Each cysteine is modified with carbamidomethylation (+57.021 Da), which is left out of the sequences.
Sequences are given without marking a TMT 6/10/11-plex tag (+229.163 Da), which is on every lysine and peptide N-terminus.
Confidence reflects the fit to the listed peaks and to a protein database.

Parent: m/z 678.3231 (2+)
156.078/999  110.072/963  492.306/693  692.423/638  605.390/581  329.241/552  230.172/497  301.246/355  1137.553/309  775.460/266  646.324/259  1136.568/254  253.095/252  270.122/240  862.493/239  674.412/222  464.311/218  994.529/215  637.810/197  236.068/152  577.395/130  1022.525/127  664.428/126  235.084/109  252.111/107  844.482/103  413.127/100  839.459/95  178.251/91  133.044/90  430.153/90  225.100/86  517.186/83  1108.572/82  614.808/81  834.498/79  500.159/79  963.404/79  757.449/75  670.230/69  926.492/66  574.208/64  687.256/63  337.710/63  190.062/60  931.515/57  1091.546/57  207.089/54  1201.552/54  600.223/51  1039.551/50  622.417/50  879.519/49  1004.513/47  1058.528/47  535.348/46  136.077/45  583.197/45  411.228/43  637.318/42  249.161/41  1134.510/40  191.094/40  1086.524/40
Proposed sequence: VYLSM[Oxidation]SCNH - very high, 99%
Modified residues: oxidation on M5; Elemental formula: C54[13C]4H91N14[15N]O18S2; Error: +7.7 ppm; Matched intensity: 77%; Taxon: Desulfitobacterium hafniense; Termini: one end was not made by the enzyme; Stretches of unproven order: none
Ions assigned: H immonium 110.072, C(cam) immonium 133.044, Y immonium 136.077, y1 156.078, cleaved tag 230.172, y2-H2O 252.111, y2-NH3 253.095, y2 270.122, a1 301.246, b1 329.241, y3-NH3 413.127, y3 430.153, a2 464.311, b2 492.306, y4-NH3 500.159, y4 517.186, a3 577.395, y5-CH4SO 600.223, b3 605.390, precursor-CH4SO++ 646.324, a4 664.428, b4-H2O 674.412, y6-CH4SO 687.256, b4 692.423, b5-CH4SO 775.460, b5 839.459, b6-CH4SO 862.493, b6 926.492, y8-CH4SO 963.404, b7-CH4SO 1022.525, a7 1058.528, b7 1086.524, b8-CH4SO 1136.568

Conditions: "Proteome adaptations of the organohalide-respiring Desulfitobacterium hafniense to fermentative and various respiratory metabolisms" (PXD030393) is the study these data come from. Organism of origin: Desulfitobacterium hafniense DCB-2. Sample details: strain: DCB-2; material: cells; extract: OFF-Gel peptide fraction; fraction: 10. Proteins were subjected to digestion with trypsin. Data were collected with HCD fragmentation on Orbitrap Fusion Lumos.